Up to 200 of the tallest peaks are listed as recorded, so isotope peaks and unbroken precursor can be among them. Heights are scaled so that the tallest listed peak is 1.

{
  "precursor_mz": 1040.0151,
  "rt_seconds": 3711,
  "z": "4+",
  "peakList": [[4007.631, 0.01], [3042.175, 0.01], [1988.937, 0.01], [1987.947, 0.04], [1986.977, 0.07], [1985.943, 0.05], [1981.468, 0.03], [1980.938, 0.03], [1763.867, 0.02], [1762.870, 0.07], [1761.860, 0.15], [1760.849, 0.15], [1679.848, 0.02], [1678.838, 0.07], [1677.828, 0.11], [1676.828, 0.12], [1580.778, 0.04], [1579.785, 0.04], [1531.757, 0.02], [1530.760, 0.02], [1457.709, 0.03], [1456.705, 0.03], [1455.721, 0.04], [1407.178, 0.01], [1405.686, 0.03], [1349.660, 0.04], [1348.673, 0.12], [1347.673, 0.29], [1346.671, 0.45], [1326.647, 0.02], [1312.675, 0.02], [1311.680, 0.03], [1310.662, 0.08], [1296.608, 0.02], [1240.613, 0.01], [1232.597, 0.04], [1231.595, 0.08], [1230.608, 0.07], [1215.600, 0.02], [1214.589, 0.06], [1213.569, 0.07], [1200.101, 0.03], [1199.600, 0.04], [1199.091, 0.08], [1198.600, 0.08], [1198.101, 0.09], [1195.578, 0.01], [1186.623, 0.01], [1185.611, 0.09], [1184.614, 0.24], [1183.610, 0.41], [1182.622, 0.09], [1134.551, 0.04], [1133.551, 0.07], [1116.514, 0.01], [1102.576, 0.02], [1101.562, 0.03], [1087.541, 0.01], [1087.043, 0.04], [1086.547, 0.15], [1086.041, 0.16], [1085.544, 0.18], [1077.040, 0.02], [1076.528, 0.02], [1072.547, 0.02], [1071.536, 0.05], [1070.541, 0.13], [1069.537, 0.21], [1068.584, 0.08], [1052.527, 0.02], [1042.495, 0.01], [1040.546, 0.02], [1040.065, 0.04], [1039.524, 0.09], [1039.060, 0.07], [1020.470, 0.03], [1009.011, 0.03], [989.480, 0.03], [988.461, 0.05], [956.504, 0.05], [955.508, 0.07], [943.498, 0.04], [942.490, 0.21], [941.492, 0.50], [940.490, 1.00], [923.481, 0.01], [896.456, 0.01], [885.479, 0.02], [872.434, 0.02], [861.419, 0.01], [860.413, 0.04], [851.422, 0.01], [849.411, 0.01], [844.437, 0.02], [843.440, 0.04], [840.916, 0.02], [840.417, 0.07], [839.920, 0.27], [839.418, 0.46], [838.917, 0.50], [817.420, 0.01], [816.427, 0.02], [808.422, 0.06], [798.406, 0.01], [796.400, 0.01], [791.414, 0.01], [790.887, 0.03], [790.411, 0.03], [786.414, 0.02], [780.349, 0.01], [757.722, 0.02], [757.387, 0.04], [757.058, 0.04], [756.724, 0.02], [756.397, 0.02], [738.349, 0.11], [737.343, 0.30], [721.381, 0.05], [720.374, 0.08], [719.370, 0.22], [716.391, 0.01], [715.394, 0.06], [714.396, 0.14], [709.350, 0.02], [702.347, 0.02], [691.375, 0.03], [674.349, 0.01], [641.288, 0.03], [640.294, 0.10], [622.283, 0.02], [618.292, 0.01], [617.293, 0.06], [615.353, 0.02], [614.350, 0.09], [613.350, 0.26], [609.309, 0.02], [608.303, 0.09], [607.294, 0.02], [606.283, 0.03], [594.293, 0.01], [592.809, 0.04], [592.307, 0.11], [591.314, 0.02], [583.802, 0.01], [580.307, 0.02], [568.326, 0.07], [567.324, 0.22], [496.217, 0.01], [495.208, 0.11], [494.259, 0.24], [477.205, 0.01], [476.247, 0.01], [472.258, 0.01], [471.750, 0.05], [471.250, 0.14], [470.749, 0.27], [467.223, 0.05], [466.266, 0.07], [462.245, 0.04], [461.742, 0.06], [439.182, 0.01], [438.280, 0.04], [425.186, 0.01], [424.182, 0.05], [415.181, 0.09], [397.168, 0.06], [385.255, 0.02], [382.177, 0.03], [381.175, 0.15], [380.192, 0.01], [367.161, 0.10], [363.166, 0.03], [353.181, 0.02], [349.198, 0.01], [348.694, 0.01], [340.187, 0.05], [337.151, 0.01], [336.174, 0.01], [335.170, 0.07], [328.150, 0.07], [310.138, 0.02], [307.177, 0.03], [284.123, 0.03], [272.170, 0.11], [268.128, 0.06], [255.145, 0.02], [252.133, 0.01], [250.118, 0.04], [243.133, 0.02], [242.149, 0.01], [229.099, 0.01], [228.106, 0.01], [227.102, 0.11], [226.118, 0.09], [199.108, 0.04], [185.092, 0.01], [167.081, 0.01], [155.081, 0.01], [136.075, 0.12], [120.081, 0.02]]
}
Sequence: (ac)-RGLAEPGSFLDYPSTEPQPGPELPPGDGALEPETPMLPR (highly likely, 90%)
PTMs: acetylation on the N-terminus
Calculated monoisotopic mass: 4156.0099 Da
Error: +5.1 ppm
Share of listed intensity explained: 52%
Bond coverage: 12 of 38
Organism: Homo sapiens
Observed mass: 4156.031 Da
Residues whose order the peaks leave open: R1-E16, P17-Q18, P19-L23, P25-A29, P35-M36, P38-R39
Fragment matches:
272.170	y2
385.255	y3
613.350	y5
307.177	y5^2+
714.396	y6
843.440	y7
940.490	y8
470.749	y8^2+
1069.537	y9
1182.622	y10
1579.785	y15
1676.828	y16
838.917	y16^2+
1085.544	y21^2+
1198.101	y23^2+
1987.947	b18
255.145	y2-NH3
348.694	y6-H2O^2+
461.742	y8-H2O^2+
242.149	GLA internal
252.133	PGP internal
284.123	EPG internal
310.138	TEP-H2O internal
328.150	TEP internal
340.187	PEL internal
367.161	PPGD internal
380.192	PQPG internal
381.175	PGPE internal
415.181	PSTE internal
424.182	PPGDG internal
494.259	PGPEL internal
591.314	PGPELP internal
606.283	PQPGPE internal
617.293	PGSFLD internal
640.294	PSTEPQ internal
120.081	immonium F
136.075	immonium Y
382.177	PGPE internal iso1
425.186	PPGDG internal iso1
462.245	y8-H2O^2+ iso1
471.250	y8^2+ iso1
471.750	y8^2+ iso2
614.350	y5 iso1
615.353	y5 iso2
618.292	PGSFLD internal iso1
715.394	y6 iso1
716.391	y6 iso2
839.418	y16^2+ iso1
839.920	y16^2+ iso2
840.417	y16^2+ iso3
844.437	y7 iso1
941.492	y8 iso1
942.490	y8 iso2
943.498	y8 iso3
1070.541	y9 iso1
1071.536	y9 iso2
1072.547	y9 iso3
1086.041	y21^2+ iso1
1086.547	y21^2+ iso2
1087.043	y21^2+ iso3
1198.600	y23^2+ iso1
1580.778	y15 iso1
1677.828	y16 iso1
1678.838	y16 iso2
1679.848	y16 iso3
1988.937	b18 iso1

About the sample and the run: Taxonomy: Homo sapiens. Proteins were digested with trypsin. Frag. method: HCD.